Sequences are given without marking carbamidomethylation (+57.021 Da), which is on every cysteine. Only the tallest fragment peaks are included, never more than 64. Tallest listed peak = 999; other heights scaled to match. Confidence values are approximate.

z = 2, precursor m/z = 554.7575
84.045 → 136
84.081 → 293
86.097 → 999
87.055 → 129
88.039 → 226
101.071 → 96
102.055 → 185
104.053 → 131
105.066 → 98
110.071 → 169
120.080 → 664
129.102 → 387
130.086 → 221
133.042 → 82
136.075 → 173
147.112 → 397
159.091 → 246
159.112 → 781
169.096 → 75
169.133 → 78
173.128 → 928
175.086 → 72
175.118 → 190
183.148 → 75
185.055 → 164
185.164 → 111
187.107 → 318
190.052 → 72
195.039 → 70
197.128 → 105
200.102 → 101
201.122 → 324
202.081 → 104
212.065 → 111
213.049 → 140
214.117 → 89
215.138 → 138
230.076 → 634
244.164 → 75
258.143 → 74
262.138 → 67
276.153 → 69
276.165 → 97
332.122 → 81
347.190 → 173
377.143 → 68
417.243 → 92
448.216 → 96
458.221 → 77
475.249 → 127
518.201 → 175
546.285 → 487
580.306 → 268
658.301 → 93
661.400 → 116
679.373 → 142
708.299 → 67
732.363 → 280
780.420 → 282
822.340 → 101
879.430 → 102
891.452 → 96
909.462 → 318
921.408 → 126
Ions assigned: 147.112 [y1]; 276.153 [y2]; 347.190 [y3]; 475.249 [y4]; 546.285 [y5]; 732.363 [y6]; 879.430 [y7]; 230.076 [b2]; 377.143 [b3]; 129.102 [y1-H2O]; 130.086 [y1-NH3]; 258.143 [y2-H2O]; 458.221 [y4-NH3]; 212.065 [b2-H2O]; 213.049 [b2-NH3]; 88.039 [a1]; 202.081 [a2]; 84.045 [Imm-E-H2O]; 84.081 [Imm-K-NH3]; 87.055 [Imm-N]; 101.071 [Imm-Q]; 102.055 [Imm-E]; 120.080 [Imm-F]; 159.091 [Imm-W]
Assignment: DNFWAQAEK [high, 99%]
Modifications: none
Theoretical neutral mass: 1107.4985 Da
Matched intensity: 42%
Bonds covered: 7 of 8
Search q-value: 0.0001
From protein: Drebrin-like b (DBNL, A0A671YCF7)
Species: Sparus aurata
Neutral mass: 1107.500 Da
Order not shown by the fragments: D1-N2
Another precursor seems to contribute: SLETVYLER, 2+, precursor 555.30. Ions: 175.118 [y1]; 201.122 [b2]; 417.243 [y3]; 580.306 [y4]; 679.373 [y5]; 780.420 [y6]; 909.462 [y7]

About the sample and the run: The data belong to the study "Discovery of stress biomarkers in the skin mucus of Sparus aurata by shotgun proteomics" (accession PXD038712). The sample was taken from Sparus aurata. The sample: material: skin mucus; treatment: repeated net-handling. For digestion, trypsin was used. The experiment used Q Exactive as its mass spectrometer.